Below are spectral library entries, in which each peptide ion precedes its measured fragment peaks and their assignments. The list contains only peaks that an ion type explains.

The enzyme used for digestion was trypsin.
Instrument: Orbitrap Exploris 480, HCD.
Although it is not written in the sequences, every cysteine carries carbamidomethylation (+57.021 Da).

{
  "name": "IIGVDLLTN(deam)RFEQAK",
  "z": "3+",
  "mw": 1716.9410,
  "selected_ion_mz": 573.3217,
  "mass_to_charge": [101.0708,102.0549,120.0807,129.1021,130.0861,147.1125,157.0966,199.1800,201.1229,218.1492,227.1747,272.1236,284.1961,346.2079,385.2082,554.2913,610.8335,659.3469,668.3487,717.8804,737.3893,737.8846,746.3932,778.4191,802.9343,893.4384,994.4935,1107.5824],
  "rel_int": [5,5,5,15,4,9,7,60,3,7,13,10,3,3,5,3,11,3,12,4,3,3,100,4,22,3,10,6],
  "annotation": ["immonium Q","immonium E","immonium F","y1-H2O","y1-NH3","y1","internal-GV","a2","y2-NH3","y2","b2","internal-GVD","b3","y3","internal-IGVD","y9²⁺","y10²⁺","y11-H2O²⁺","y11²⁺","y12²⁺","y13-H2O²⁺","y13-NH3²⁺","y13²⁺","y6","y14²⁺","y7","y8","y9"]
}
Probability correct: 98%

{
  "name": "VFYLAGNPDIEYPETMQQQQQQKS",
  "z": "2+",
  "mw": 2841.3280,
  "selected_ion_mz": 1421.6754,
  "mass_to_charge": [136.0754,234.1440,247.1433,362.2019,410.2058,424.2233,455.2099,490.2616,523.2917,566.3340,594.3276,601.2940,651.3484,737.3968,746.3763,748.3652,765.3915,874.4356,977.4749,1002.4935,1039.4807,1090.5570,1133.5339,1219.5968,1234.5845,1382.6514,1460.6788,1623.7444,1752.7911,1865.8630,2077.9492],
  "rel_int": [8,7,18,6,34,8,8,7,10,6,13,6,10,7,13,31,29,14,6,14,9,7,12,9,12,8,100,33,24,7,32],
  "annotation": ["immonium Y","y2","b2","y3","b3","internal-FYL","internal-PDIE","y4","b4","a5","b5","y5-NH3","b6","a7","y6","b7-NH3","b7","y7","b9","y8","y17²⁺","b10","y9","b11","y10","b12","y12","y13","y14","y15","y17"]
}
Probability correct: 99%